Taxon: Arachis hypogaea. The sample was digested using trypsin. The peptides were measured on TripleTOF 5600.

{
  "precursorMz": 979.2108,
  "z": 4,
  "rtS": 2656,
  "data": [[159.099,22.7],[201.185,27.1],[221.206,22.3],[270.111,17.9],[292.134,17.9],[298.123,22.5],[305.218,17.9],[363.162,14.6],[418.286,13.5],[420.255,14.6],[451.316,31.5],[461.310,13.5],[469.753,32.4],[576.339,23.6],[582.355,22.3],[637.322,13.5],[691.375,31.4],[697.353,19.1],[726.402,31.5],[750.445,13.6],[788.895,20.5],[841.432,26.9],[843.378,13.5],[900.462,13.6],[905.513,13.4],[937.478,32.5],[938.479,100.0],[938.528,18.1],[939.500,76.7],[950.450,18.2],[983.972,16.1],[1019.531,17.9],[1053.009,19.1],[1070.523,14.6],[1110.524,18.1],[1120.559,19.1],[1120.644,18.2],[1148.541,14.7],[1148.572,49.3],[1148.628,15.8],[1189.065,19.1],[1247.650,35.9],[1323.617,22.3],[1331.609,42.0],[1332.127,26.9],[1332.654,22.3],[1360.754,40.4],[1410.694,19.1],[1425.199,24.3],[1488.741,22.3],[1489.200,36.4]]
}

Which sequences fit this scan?
  [+304.2054]-RDDLTNEVLTDGWFHTGDVGEWQPDGSMK[+304.2054] (confidence 99%)

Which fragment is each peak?
* 451.316 = y1
* 461.310 = b1
* 469.753 = y6++
* 576.339 = b2
* 582.355 = y2
* 691.375 = b3
* 726.402 = y4
* 788.895 = b11++
* 841.432 = y5
* 905.513 = b5
* 938.479 = y6
* 983.972 = b14++
* 1019.531 = b6
* 1148.572 = b7
* 1189.065 = b18++
* 1247.650 = b8
* 1331.609 = b21++
* 1360.754 = b9

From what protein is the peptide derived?
Long-chain-fatty-acid--CoA ligase (Ahy_A05g024709, A0A445D6G5), residues 496 to 524 (shared; other genes: 2).